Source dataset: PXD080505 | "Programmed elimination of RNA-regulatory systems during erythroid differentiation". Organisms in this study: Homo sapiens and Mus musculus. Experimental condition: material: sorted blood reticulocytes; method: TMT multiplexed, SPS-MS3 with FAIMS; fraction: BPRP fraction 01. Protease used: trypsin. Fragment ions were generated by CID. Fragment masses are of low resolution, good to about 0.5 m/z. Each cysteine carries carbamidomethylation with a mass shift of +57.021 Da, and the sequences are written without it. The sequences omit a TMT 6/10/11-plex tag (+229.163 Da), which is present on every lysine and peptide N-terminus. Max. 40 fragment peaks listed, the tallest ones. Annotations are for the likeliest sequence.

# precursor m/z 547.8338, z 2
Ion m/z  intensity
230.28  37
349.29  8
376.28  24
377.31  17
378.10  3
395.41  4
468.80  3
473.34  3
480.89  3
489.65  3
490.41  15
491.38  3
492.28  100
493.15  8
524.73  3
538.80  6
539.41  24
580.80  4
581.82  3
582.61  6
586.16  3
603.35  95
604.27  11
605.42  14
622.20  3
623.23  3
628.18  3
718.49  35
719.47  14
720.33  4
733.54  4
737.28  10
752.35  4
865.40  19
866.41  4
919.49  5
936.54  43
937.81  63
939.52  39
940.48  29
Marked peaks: {"y4": 492.28, "b3": 603.35, "y6": 718.49, "b1": 377.31, "b2": 490.41, "y5": 605.42, "y6+i": 719.47, "b3+i": 604.27, "a1": 349.29, "y4+i": 493.15, "b2+i": 491.38, "b2-NH3": 473.34}
Plausible peptides: {"FLLLGM[Oxidation]R": "45%", "M[Oxidation]LLFLGR": "15%"}
More than one sequence is compatible with the scan.